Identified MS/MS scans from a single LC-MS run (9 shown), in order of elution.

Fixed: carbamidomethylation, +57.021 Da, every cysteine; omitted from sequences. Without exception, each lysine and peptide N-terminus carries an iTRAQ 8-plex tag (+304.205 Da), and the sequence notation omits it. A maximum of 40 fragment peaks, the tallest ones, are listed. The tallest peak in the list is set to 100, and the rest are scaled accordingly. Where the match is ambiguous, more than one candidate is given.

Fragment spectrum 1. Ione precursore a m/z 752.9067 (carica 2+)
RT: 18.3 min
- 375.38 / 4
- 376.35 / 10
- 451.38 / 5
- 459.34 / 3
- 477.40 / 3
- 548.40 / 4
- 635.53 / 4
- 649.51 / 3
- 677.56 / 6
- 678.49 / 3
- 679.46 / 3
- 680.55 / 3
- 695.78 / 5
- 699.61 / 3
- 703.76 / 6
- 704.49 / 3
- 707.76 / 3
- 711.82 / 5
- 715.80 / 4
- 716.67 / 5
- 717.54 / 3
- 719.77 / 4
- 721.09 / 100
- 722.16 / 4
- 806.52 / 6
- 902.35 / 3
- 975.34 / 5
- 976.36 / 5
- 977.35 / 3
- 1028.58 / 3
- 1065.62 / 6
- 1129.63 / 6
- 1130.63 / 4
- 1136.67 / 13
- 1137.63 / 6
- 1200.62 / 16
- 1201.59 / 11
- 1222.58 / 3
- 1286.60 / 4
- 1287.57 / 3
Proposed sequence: ATAEEM(+15.99)TK [90%]
Source protein: histone deacetylase (Hdac2, B1WBY8); Observed mass: 1503.799 Da
Interpreted peaks:
| m/z | ion |
|---|---|
| 376.35 | b1 |
| 806.52 | b5 |
| 1129.63 | y7 |
| 677.56 | b4 |
| 451.38 | y1 |
| 548.40 | b3 |
| 1130.63 | y7 isotope |
| 1028.58 | y6 |
| 699.61 | y3 |
| 678.49 | b4 isotope |
| 649.51 | a4 |
| 477.40 | b2 |
| 459.34 | b2-H2O |

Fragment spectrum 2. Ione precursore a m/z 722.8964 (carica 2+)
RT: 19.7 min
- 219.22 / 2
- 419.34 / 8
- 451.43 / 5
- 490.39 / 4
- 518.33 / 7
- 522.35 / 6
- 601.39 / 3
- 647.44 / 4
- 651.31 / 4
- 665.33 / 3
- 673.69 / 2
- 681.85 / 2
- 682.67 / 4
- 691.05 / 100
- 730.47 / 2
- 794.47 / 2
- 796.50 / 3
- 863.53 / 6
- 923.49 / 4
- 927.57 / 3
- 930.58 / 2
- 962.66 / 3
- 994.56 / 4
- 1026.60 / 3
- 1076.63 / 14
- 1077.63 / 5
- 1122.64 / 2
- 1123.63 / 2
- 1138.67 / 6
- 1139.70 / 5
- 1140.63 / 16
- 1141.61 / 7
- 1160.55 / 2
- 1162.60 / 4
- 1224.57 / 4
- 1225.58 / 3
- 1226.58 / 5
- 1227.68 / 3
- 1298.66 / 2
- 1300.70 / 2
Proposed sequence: NVM(+15.99)EEAK [99%]
Observed mass: 1443.778 Da
Interpreted peaks:
| m/z | ion |
|---|---|
| 419.34 | b1 |
| 518.33 | b2 |
| 522.35 | y2 |
| 451.43 | y1 |
| 994.56 | b6 |
| 651.31 | y3 |
| 647.44 | b3-H2O |
| 490.39 | a2 |
| 923.49 | b5 |
| 665.33 | b3 |
| 927.57 | y5 |
| 1026.60 | y6 |
| 794.47 | b4 |

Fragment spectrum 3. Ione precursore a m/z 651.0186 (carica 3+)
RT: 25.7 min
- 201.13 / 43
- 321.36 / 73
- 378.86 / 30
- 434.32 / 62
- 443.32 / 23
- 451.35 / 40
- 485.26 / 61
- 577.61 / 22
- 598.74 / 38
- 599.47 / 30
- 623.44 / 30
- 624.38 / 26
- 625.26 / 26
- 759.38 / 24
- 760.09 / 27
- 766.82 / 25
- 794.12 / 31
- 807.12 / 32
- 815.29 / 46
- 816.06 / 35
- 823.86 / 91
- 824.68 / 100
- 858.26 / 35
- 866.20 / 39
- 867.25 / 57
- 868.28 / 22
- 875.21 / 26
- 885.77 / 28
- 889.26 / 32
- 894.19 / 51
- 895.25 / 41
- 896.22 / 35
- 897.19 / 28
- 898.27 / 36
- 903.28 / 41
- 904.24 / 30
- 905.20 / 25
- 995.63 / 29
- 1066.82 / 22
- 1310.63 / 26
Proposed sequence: EKAEEDRYFR [99%]
Observed mass: 1950.034 Da
Interpreted peaks:
| m/z | ion |
|---|---|
| 321.36 | y4^2 |
| 434.32 | b1 |
| 485.26 | y3 |
| 815.29 | b8^2 |
| 598.74 | b5^2 |
| 889.26 | b9^2 |
| 378.86 | y5^2 |
| 623.44 | y4-H2O |
| 1310.63 | b6 |
| 759.38 | y9^2 |
| 443.32 | y6^2 |
| 1066.82 | b4 |

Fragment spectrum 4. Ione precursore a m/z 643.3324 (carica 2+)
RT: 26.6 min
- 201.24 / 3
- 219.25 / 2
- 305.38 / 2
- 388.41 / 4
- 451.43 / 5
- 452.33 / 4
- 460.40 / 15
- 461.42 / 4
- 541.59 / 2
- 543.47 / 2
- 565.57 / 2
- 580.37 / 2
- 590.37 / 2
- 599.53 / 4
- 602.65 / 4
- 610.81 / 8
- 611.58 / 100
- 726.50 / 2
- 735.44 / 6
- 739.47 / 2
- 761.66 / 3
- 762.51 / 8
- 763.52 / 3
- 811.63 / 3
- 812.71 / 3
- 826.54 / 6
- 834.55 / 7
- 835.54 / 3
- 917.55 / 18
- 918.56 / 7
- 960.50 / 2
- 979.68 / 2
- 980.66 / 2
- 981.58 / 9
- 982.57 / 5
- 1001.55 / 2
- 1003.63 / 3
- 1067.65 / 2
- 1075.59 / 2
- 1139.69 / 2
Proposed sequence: M(+15.99)VCDVVSR [90%]
Source protein: Guanine nucleotide-binding protein G(o) subunit alpha (Gnao1, P59215); Observed mass: 1284.650 Da
Interpreted peaks:
| m/z | ion |
|---|---|
| 460.40 | y4 |
| 834.55 | y7 |
| 826.54 | b4 |
| 735.44 | y6 |
| 461.42 | y4 isotope |
| 452.33 | b1 |
| 835.54 | y7 isotope |

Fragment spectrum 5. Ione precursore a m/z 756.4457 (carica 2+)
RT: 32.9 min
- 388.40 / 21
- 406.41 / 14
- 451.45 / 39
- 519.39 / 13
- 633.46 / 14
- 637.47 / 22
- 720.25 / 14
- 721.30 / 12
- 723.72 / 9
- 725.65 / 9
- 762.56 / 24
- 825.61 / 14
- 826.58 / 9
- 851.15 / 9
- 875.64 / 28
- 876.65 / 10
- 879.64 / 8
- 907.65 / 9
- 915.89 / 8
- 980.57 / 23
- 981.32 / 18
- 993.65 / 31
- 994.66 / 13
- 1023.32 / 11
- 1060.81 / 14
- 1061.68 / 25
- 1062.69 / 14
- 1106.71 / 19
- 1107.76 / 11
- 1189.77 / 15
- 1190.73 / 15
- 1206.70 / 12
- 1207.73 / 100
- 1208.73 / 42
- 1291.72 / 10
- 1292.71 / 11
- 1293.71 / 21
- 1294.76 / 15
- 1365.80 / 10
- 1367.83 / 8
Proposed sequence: TINELGEK [99%]
Source protein: Dihydrolipoyllysine-residue succinyltransferase component of 2-oxoglutarate dehydrogenase complex, mitochondrial (Dlst, Q01205); Observed mass: 1510.877 Da
Interpreted peaks:
| m/z | ion |
|---|---|
| 451.45 | y1 |
| 993.65 | y6 |
| 875.64 | b5 |
| 1061.68 | b7 |
| 762.56 | b4 |
| 637.47 | y3 |
| 1106.71 | y7 |
| 406.41 | b1 |
| 1062.69 | b7 isotope |
| 633.46 | b3 |
| 994.66 | y6 isotope |
| 519.39 | b2 |
| 1107.76 | y7 isotope |
| 876.65 | b5 isotope |
| 879.64 | y5 |

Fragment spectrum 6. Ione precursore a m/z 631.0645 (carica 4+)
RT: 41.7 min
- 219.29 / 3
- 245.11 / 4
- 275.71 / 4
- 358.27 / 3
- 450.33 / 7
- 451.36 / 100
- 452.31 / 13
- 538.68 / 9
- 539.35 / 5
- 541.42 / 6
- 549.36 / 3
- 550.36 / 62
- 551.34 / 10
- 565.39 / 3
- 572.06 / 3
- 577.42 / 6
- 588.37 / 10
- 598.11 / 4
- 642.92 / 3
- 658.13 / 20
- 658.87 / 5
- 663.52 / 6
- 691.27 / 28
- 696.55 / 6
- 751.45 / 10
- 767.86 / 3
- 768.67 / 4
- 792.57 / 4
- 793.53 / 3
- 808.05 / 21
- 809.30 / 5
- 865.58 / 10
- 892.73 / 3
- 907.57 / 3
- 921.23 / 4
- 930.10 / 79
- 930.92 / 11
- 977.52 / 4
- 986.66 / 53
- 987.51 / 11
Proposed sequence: HM(+15.99)SEFM(+15.99)QCNLDELVK [90%]
Source protein: Proteasome subunit alpha type-1 (Psma1, P18420); Observed mass: 2520.229 Da
Interpreted peaks:
| m/z | ion |
|---|---|
| 451.36 | y1 |
| 930.10 | b12^2 |
| 550.36 | y2 |
| 986.66 | b13^2 |
| 808.05 | b10^2 |
| 452.31 | y1 isotope |
| 551.34 | y2 isotope |
| 751.45 | b9^2 |
| 865.58 | b11^2 |
| 663.52 | y3 |
| 275.71 | y2^2 |
| 977.52 | b13-H2O^2 |
| 792.57 | y4 |
| 907.57 | y5 |

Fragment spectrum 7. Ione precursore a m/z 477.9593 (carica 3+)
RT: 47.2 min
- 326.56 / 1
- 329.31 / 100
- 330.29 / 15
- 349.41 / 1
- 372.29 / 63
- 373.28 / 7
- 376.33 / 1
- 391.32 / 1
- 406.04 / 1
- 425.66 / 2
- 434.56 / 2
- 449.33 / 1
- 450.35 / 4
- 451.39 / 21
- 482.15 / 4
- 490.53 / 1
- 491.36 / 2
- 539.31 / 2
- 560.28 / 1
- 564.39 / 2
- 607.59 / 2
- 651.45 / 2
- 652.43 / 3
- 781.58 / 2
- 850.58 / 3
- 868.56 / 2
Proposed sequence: SFLESLK [90%]
Observed mass: 1430.856 Da
Interpreted peaks:
| m/z | ion |
|---|---|
| 451.39 | y1 |
| 850.58 | b5-H2O |
| 652.43 | b3 |
| 651.45 | y3 |
| 491.36 | b6^2 |
| 539.31 | b2 |
| 564.39 | y2 |

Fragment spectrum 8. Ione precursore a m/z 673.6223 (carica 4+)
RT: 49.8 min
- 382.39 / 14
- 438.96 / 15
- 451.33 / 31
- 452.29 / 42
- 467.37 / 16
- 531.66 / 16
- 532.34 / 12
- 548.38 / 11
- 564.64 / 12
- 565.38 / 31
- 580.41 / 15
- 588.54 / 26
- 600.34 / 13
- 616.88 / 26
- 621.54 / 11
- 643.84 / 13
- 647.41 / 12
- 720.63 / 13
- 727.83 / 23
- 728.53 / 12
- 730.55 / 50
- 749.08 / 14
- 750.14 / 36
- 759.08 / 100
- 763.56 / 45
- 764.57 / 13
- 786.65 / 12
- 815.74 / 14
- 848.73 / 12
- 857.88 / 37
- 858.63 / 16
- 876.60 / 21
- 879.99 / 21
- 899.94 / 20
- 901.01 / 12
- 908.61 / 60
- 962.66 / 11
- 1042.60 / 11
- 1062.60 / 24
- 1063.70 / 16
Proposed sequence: M(+15.99)IVVLGEIGGTEEYKICR [90%]
Source protein: ATP-citrate synthase (Acly, P16638); Observed mass: 2690.460 Da
Interpreted peaks:
| m/z | ion |
|---|---|
| 759.08 | y10^2 |
| 908.61 | y13^2 |
| 730.55 | y9^2 |
| 763.56 | b4 |
| 452.29 | b1 |
| 565.38 | b2 |
| 616.88 | b9^2 |
| 1062.60 | b7 |
| 879.99 | y12^2 |
| 876.60 | b5 |
| 1063.70 | b7 isotope |
| 858.63 | b5-H2O |
| 815.74 | y11^2 |
| 764.57 | b4 isotope |
| 643.84 | y14^3 |

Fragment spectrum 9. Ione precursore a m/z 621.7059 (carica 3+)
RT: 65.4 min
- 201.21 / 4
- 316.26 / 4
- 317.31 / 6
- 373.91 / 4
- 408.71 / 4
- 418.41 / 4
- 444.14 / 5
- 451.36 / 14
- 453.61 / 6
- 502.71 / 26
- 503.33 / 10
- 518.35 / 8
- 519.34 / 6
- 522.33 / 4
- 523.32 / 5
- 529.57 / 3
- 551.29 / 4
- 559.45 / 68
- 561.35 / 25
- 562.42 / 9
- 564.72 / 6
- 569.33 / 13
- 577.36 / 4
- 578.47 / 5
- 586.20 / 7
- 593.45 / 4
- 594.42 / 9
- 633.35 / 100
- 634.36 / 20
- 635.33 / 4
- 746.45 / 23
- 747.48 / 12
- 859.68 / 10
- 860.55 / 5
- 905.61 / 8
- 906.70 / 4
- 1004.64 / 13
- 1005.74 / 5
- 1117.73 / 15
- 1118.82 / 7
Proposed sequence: SEILSAVLIPLTM(+15.99)R [90%]
Source protein: Alpha-ketoglutarate-dependent dioxygenase FTO (Fto, Q2A121); Observed mass: 1862.096 Da
Interpreted peaks:
| m/z | ion |
|---|---|
| 633.35 | y5 |
| 502.71 | b7^2 |
| 746.45 | y6 |
| 1117.73 | b8 |
| 1004.64 | b7 |
| 859.68 | y7 |
| 518.35 | y4-H2O |
| 905.61 | b6 |
| 1118.82 | b8 isotope |
| 317.31 | y5^2 |
| 1005.74 | b7 isotope |
| 860.55 | y7 isotope |
| 373.91 | y6^2 |
| 906.70 | b6 isotope |

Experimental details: The specimen is from Rattus rattus. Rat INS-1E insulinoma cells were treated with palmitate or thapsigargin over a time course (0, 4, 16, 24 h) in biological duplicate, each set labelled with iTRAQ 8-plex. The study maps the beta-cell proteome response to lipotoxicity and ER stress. Sample details: material: INS-1E insulinoma cells; strain: INS-1E. The digesting enzyme was trypsin. Measured on LTQ Orbitrap Velos (CID). Fragment masses are of low resolution, good to about 0.5 m/z.